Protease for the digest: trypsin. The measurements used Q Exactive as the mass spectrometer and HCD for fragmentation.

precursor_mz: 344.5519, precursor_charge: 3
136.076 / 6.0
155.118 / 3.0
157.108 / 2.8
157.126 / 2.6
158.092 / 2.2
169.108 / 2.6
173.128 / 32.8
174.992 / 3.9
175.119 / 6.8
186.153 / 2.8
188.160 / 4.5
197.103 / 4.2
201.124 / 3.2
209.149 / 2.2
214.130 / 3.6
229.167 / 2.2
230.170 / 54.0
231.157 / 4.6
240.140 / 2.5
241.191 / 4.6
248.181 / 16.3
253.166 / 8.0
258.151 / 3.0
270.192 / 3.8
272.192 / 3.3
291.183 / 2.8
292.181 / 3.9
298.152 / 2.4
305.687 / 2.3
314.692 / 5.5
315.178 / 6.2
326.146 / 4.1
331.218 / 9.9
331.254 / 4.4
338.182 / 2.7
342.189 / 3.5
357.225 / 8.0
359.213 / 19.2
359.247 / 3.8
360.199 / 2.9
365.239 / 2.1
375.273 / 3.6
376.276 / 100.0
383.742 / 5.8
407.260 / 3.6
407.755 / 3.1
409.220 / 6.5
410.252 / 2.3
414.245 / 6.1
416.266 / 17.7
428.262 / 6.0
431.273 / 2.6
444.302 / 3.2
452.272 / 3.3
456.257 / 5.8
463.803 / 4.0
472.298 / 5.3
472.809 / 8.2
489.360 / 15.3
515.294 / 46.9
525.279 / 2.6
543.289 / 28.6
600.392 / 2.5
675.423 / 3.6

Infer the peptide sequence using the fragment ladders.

For precursor m/z 344.5519 and charge 3+: neutral mass 1030.634 Da.

For the y series, read from the C-terminus and start from water plus a proton (19.018):
y1 376.276: +357.258 = K(+229.16)
y2 489.360: +113.084 = L/I
y? 675.423: +186.063 = a gap that fits W, or A + D, or E + G (order open)
Last y ion to MH+: 356.22 = an unresolved gap

b ions, from the N-terminus, starting at a proton (1.007):
b2 201.124: +200.117 = a gap that fits L/I + S, or T + V (order open)
b3 357.225: +156.101 = R
b4 414.245: +57.020 = G
b5 543.289: +129.044 = E
Going from the last b ion to the whole peptide (MH+ minus water): 470.34 = a gap that fits K(+229.16) + L/I (order open)

These singly charged ions give only part of the sequence: [200.117 Da]RGELK[TMT6plex]. L is written for L/I.

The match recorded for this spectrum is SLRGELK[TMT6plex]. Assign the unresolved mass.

200.117: SL, 200.116 by calculation
Total: 1030.634 Da calculated, 1030.634 Da from the precursor.

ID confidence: 0.99
Annotation:
a2 173.128
b2 201.124
RG internal 214.130
intact tag 230.170
LR internal 270.192
b3 357.225
y1-17 359.247
y1 376.276
y5-18(2+) 407.260
y5-17(2+) 407.755
b4 414.245
y5(2+) 416.266
LRGE internal 456.257
y6-18(2+) 463.803
y6(2+) 472.809
y2 489.360
a5 515.294
b5-18 525.279
b5 543.289
y3-18 600.392
y4 675.423